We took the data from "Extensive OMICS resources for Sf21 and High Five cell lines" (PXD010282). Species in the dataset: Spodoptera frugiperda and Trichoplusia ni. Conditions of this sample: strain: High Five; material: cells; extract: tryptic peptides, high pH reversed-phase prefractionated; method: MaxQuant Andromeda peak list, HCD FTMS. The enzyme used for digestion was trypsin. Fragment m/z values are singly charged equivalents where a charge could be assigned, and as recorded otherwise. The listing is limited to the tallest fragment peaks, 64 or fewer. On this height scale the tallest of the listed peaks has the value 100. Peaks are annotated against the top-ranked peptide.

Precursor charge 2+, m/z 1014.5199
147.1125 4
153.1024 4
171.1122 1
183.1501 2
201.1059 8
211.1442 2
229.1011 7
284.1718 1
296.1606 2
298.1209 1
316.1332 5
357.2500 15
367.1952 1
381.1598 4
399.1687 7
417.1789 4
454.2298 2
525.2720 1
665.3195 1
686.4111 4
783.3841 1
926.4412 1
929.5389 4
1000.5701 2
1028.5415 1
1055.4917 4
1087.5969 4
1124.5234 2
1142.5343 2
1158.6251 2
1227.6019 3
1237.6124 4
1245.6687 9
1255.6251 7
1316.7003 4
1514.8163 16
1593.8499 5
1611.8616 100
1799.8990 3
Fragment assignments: {"y1+": 147.1125, "y3+": 357.2500, "y6+": 686.4111, "y9+": 929.5389, "y10+": 1000.5701, "y11+": 1087.5969, "y12+": 1158.6251, "y13+": 1245.6687, "y14+": 1316.7003, "y16+": 1514.8163, "y17+": 1611.8616, "b2+": 229.1011, "b3+": 316.1332, "b4+": 417.1789, "b8+": 783.3841, "y17-H2O+": 1593.8499, "b3-H2O+": 298.1209, "b4-H2O+": 399.1687, "a2+": 201.1059, "internal LP-CO": 183.1501, "internal LP": 211.1442, "internal TPP": 296.1606, "internal PPTA": 367.1952, "internal PPTAS": 454.2298}
Candidates, best first:
1) PMSTPPTASASAGSVESLPIK | almost certain
Mods: none
Theoretical neutral mass: 2027.0245 Da
Mass error: +0.4 ppm
Bond coverage: 13 of 20
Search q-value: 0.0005
Protein match: ubiquitinyl hydrolase 1 (LOC113501340, A0A7E5WC24)
Residues: 328-348
Organism: Trichoplusia ni
Observed mass: 2027.025 Da